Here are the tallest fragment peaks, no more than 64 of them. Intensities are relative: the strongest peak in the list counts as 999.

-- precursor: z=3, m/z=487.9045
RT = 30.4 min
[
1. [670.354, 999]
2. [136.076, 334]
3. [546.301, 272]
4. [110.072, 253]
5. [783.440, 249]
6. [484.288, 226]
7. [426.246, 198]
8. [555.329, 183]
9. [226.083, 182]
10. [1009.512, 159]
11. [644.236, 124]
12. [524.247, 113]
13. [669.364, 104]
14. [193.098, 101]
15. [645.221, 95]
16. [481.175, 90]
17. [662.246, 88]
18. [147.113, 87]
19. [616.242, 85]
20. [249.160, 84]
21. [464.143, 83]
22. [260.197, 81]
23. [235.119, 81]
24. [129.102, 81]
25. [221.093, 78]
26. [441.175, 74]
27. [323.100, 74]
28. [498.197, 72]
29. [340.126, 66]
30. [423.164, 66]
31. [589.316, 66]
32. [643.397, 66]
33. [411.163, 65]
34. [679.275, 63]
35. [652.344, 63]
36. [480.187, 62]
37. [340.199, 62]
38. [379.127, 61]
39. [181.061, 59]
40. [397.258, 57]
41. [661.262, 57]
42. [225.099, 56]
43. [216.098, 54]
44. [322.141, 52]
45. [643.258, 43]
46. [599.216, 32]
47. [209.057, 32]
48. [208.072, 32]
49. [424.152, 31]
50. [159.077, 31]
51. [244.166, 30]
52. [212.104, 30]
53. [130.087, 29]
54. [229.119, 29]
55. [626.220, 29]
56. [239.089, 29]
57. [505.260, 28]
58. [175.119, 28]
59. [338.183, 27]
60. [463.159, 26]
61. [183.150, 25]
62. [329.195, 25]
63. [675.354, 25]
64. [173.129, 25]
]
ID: ENNTGYIN(deam)ASHIK (99%)
Error: +1.4 ppm | Intensity explained: 60% | Cleavages seen: 7 of 12 | Observed mass: 1460.692 Da | Order taken from the database: E1-Y6
Ion assignments:
mz,ion
110.07,immonium H
129.10,y1-H2O+
130.09,y1-NH3+
136.08,immonium Y
147.11,y1+
159.08,int. TG
193.10,int. GY-CO
216.10,a2+
221.09,int. GY
225.10,int. SH
226.08,b2-H2O+
229.12,int. IN(deam)
260.20,y2+
322.14,int. TGY
338.18,int. SHI
340.13,b3-H2O+
397.26,y3+
411.16,int. N(deam)ASH
441.18,b4-H2O+
484.29,y4+
498.20,b5-H2O+
555.33,y5+
652.34,y6-H2O+
661.26,b6-H2O+
662.25,b6-NH3+
670.35,y6+
679.28,b6+
783.44,y7+

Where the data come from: The biological material was derived from Homo sapiens. Peptides were produced with trypsin as the protease. MS/MS fragmentation: HCD.